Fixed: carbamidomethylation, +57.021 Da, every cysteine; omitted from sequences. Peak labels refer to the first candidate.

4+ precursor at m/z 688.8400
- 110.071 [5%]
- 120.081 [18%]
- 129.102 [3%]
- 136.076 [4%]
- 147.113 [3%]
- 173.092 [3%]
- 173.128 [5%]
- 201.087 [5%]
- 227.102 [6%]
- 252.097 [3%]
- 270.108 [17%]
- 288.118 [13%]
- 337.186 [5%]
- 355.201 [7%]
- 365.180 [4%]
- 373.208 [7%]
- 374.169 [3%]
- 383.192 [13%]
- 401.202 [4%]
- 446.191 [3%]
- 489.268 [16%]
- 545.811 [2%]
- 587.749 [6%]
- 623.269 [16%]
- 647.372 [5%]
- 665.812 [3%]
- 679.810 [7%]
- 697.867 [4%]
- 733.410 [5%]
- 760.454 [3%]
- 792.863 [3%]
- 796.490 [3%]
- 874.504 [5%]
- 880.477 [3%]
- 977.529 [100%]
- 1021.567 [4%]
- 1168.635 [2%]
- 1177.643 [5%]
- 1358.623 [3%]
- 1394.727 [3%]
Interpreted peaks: 110.071 = immonium H, 120.081 = immonium F, 129.102 = y1-H2O, 147.113 = y1, 374.169 = int. PEF, 446.191 = b7^2, 587.749 = b10^2, 623.269 = b11^2, 647.372 = y6, 679.810 = b12^2, 697.867 = y12^2, 760.454 = y7, 792.863 = b14^2, 874.504 = y8, 1021.567 = y9, 1168.635 = y10, 1358.623 = b12, 1394.727 = y12
Candidate peptides: {"HEVEVHCPADAIPEFFNIDLSGKK": "90%"}
Mods: only the fixed ones
Molecular formula: C123H186N32O38S
Calculated mass: 2751.3327 Da
Share of listed intensity explained: 29%
Bonds covered: 10 of 23
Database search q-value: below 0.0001
Measured neutral mass: 2751.331 Da
Order taken from the database: H1-C7, P8-D10, P13-E14, D19-K23
Apparently also in the isolation window: EASIPFSASLLDK/2 at m/z 689.37, with 201.087 = b2, 288.118 = b3, 401.202 = b4, 733.410 = y7, 880.477 = y8, 977.529 = y9, 1177.643 = y11

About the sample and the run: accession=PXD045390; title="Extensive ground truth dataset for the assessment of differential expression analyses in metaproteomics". Peptides were produced with trypsin as the protease. The spectra come from Orbitrap Exploris 480, and fragmentation was by HCD.